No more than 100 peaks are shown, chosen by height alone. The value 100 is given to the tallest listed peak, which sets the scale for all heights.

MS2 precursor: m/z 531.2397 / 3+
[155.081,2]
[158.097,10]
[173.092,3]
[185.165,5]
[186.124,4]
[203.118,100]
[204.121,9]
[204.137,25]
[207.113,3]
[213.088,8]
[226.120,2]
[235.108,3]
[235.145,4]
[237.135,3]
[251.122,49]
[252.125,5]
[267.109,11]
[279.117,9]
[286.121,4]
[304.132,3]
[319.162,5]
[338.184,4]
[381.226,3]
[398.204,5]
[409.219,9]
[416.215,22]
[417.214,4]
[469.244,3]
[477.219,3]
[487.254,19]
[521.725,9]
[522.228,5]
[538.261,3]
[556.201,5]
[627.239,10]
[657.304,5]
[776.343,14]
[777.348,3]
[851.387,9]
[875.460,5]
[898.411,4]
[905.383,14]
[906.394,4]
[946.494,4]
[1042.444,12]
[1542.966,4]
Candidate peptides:
* FMATVHESSDAPDGK | firm
Mods: none
Elemental formula: C67H102N18O25S
Theoretical neutral mass: 1590.6984 Da
Matched intensity: 58%
Precursor neutral mass: 1590.697 Da
Stretches of unproven order: F1-M2, A3-V5, S8-D10, G14-K15
Explained peaks: {"251.12": "a2", "204.14": "y2", "416.22": "y4", "487.25": "y5", "776.34": "y8", "905.38": "y9", "1042.44": "y10", "267.11": "int(HE)", "521.73": "y10^2+", "409.22": "int(ATVH)", "279.12": "b2", "213.09": "int(PD)", "252.13": "a2 isotope", "522.23": "y10^2+ isotope", "319.16": "y3", "398.20": "y4-H2O", "657.30": "y13^2+", "186.12": "y2-H2O", "338.18": "int(TVH)", "286.12": "int(MAT-H2O)", "906.39": "y9 isotope", "417.21": "y4 isotope", "469.24": "y5-H2O", "304.13": "int(MAT)", "777.35": "y8 isotope", "237.14": "int(VH)", "173.09": "int(AT)", "155.08": "int(AT-H2O)"}

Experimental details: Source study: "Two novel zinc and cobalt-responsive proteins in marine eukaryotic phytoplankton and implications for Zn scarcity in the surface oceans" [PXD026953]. Experimental condition: organism: Thalassiosira pseudonana; strain: CCMP1335; material: whole cells; treatment: cobalt added (no zinc); time: log phase; medium: EDTA-buffered trace metal seawater medium. The protease used was trypsin. The spectra were recorded on Q Exactive.